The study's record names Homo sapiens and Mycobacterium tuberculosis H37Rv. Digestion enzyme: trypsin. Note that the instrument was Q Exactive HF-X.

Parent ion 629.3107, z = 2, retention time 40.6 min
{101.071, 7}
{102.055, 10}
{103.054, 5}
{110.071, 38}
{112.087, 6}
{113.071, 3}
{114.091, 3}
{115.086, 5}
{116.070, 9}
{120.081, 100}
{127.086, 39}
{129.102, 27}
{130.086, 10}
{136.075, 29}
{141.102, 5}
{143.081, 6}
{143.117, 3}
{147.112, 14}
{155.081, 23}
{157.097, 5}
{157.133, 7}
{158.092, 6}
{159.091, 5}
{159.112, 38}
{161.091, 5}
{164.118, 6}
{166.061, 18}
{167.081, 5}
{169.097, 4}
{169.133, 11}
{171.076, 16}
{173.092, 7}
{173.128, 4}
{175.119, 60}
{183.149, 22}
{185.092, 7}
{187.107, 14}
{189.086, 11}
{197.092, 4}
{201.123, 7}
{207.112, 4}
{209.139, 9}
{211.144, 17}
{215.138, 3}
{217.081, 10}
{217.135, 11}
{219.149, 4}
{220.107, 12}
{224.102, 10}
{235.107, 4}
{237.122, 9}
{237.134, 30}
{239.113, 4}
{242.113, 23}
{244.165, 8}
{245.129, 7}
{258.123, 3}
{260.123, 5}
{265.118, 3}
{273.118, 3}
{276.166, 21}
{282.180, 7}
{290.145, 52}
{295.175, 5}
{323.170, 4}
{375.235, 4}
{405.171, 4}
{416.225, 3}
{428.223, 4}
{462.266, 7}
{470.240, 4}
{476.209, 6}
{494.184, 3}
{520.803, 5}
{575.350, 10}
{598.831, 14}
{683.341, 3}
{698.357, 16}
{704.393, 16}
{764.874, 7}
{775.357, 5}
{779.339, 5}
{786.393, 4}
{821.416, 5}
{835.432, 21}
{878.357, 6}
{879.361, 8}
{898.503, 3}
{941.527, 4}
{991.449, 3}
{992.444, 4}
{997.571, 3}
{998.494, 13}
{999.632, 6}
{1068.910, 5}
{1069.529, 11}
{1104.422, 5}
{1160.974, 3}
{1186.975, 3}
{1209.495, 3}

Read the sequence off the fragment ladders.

Precursor m/z = 629.3107, charge = 2+, neutral mass = 1256.607 Da.

Starting from water plus a proton (19.018), the y series reads from the C-terminus:
y1 175.119: +156.101 = R
y3 375.235: +200.116 = possibly L/I + S, or T + V
y4 462.266: +87.031 = S
y5 575.350: +113.084 = L/I
y6 704.393: +129.043 = E
y7 835.432: +131.039 = M
y8 998.494: +163.062 = Y
y9 1069.529: +71.035 = A
Gap between the last y ion and the whole peptide (MH+): 188.09 = possibly S + T

From a start of one proton (1.007), the b ions read from the N-terminal end:
b2 189.086: +188.079 = possibly G + M, or S + T
b3 260.123: +71.037 = A

From these steps alone: (188.079 Da)AYMELS(200.116 Da)R. L stands for leucine or isoleucine, which have the same mass.

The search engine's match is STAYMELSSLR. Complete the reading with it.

The gap of 188.079 is ST, calculated 188.080.
The gap of 200.116 is SL, calculated 200.116.
Its calculated mass is 1256.607 Da, and the precursor gives 1256.607.

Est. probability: 0.99
Interpreted peaks: 175.119 [y1]; 375.235 [y3]; 462.266 [y4]; 575.350 [y5]; 704.393 [y6]; 835.432 [y7]; 998.494 [y8]; 1069.529 [y9]; 189.086 [b2]; 260.123 [b3]; 158.092 [y1-17]; 171.076 [b2-18]; 242.113 [b3-18]; 405.171 [b4-18]; 161.091 [a2]; 102.055 [immonium E]; 112.087 [immonium R-17]; 136.075 [immonium Y]